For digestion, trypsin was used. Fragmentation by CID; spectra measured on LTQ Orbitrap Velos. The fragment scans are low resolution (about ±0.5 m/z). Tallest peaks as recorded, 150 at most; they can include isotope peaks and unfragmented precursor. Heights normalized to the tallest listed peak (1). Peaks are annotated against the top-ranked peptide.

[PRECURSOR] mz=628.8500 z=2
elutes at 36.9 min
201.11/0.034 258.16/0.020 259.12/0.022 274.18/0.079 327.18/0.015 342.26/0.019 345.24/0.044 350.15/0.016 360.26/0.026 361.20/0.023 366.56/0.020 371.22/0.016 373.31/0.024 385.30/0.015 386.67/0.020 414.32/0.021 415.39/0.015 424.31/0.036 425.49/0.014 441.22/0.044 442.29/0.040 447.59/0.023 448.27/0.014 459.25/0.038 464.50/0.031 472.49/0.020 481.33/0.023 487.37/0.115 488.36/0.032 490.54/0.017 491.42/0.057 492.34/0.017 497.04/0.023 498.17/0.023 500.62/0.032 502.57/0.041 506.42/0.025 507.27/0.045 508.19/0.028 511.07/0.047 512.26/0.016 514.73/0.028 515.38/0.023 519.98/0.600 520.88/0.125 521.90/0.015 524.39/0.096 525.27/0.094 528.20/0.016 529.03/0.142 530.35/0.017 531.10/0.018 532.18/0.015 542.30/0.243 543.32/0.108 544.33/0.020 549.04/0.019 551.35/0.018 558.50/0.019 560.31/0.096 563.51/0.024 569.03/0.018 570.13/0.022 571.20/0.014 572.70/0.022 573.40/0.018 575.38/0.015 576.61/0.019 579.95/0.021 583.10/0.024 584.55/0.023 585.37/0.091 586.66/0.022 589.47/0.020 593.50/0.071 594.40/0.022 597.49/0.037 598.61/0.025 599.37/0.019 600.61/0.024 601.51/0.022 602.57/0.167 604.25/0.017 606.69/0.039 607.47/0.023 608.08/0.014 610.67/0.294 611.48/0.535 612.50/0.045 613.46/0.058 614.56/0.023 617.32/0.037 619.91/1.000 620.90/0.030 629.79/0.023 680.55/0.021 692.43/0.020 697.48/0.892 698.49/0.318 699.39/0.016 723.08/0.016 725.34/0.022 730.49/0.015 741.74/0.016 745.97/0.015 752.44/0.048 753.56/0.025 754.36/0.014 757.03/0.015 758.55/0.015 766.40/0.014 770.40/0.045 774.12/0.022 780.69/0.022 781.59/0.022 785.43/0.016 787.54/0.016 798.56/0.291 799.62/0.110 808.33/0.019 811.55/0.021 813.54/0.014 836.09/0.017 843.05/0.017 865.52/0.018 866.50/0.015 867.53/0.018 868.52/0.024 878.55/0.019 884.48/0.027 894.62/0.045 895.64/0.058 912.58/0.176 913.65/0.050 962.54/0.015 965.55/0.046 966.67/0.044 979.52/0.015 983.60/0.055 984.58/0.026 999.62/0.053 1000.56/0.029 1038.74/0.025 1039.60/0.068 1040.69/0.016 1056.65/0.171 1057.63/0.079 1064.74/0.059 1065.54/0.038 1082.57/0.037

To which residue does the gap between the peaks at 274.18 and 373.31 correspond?
Delta = 99.13; match: valine (V) (residue mass 99.07).

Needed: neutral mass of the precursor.
Applying (m/z − 1.00728) × 2 yields 1255.685 Da.

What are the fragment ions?
y2 (274.18), y3 (373.31), y4 (487.37), y6 (697.48), y7 (798.56), y8 (912.58), y9 (999.62), y10 (1056.65), y10++ (529.03), y11++ (585.37), b2 (201.11), b4 (345.24), b5 (459.25), b6 (560.31), b8 (770.40), b9 (884.48), b10 (983.60), b11 (1082.57), y8-H2O (894.62), y10-NH3 (1039.60), y10-H2O++ (519.98), b5-H2O (441.22), b6-H2O (542.30), b8-H2O (752.44), b10-H2O (965.55), parent-H2O++ (619.91), y4 isotope (488.36), y6 isotope (698.49), b8-H2O isotope (753.56), y7 isotope (799.62), y8 isotope (913.65), b10 isotope (984.58), y9 isotope (1000.56), y10-NH3 isotope (1040.69), y10 isotope (1057.63)

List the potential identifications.
SLGSNTPINVVR
Match confidence: firm, 99%

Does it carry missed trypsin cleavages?
No missed sites.

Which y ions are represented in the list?
y2, y3, y4, y6, y7, y8, y9, y10 and y11.

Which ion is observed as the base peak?
m/z: 619.91 | Ion: parent-H2O++ | Description: the whole peptide after loss of water